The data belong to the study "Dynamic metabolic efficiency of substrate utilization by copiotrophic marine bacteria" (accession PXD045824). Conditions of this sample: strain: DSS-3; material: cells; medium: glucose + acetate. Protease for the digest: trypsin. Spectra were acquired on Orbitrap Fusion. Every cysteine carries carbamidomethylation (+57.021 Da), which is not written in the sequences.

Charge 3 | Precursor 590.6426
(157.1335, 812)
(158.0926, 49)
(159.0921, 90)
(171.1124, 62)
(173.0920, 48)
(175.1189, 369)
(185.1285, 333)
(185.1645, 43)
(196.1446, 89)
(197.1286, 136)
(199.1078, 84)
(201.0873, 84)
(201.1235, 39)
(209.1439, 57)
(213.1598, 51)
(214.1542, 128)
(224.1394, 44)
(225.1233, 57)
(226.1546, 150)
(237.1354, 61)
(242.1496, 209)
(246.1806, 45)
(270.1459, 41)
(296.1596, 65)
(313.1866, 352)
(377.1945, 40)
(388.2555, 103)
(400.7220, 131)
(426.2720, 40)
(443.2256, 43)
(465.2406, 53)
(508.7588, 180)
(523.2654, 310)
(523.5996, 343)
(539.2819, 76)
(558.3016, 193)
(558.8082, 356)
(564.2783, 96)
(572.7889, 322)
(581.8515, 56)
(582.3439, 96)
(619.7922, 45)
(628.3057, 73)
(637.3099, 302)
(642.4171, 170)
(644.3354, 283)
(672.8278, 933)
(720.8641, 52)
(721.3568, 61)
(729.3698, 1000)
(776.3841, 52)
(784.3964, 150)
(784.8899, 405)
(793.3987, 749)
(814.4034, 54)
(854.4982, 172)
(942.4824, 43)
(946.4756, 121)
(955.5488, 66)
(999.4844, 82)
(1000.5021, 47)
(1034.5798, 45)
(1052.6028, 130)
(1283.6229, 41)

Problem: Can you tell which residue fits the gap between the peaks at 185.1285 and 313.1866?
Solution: The distance between the peaks is 128.0581, which fits the residue mass of glutamine (Q), 128.0586.

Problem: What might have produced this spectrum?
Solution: AIQLAEQSERPATAER (prob. 0.99)

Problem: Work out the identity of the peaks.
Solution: 157.1335: a2 | 158.0926: y1-NH3 | 173.0920: int. AT | 175.1189: y1 | 185.1285: b2 | 201.0873: int. AE | 214.1542: int. IQ-CO | 242.1496: int. IQ | 270.1459: int. PAT | 296.1596: b3-NH3 | 313.1866: b3 | 400.7220: y7 2+ | 426.2720: b4 | 465.2406: y8 2+ | 508.7588: y9 2+ | 564.2783: y10-NH3 2+ | 572.7889: y10 2+ | 628.3057: y11-H2O 2+ | 637.3099: y11 2+ | 644.3354: y6 | 672.8278: y12 2+ | 729.3698: y13 2+ | 784.3964: y14-H2O 2+ | 784.8899: y14-NH3 2+ | 793.3987: y14 2+ | 999.4844: y9-NH3

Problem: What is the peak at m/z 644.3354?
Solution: For m/z 644.3354, the assignment is y6: the last 6 residues (PATAER), charge 1+.

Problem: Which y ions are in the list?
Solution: y1, y6, y7, y8, y9, y10, y11, y12, y13 and y14.

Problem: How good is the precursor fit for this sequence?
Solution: The expected m/z is 590.6429, making the error -0.5 ppm.